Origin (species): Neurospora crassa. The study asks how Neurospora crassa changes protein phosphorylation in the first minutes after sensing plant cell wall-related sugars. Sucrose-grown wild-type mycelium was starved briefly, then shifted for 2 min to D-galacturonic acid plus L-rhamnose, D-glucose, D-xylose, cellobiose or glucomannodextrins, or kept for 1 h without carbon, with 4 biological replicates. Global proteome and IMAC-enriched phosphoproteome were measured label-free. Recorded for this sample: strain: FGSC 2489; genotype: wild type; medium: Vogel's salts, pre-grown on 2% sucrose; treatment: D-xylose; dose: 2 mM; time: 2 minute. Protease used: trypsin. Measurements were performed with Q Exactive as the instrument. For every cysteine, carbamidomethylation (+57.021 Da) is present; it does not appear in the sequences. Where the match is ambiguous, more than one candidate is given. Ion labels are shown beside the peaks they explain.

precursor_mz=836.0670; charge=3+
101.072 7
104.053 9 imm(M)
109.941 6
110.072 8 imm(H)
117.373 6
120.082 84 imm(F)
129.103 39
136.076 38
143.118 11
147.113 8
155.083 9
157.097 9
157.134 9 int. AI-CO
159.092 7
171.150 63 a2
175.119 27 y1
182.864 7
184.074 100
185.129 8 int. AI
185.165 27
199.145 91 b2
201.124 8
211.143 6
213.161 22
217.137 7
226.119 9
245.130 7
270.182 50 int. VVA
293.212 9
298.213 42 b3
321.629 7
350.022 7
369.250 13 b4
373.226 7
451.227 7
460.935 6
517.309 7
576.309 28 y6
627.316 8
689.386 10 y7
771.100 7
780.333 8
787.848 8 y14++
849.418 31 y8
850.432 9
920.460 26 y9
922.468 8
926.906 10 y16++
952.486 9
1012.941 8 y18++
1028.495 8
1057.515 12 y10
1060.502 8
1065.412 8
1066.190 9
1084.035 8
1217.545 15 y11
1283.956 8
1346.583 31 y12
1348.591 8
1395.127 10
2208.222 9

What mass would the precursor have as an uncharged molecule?
Taking the proton mass 1.00728 off the m/z and then multiplying by 3 gives 2505.179 Da.

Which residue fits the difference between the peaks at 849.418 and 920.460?
With a residue mass of 71.037, alanine (A) matches the gap of 71.042.

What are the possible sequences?
- VVVAIGDFMN(+0.98)IECHACIGGTSVR (prob. 0.95)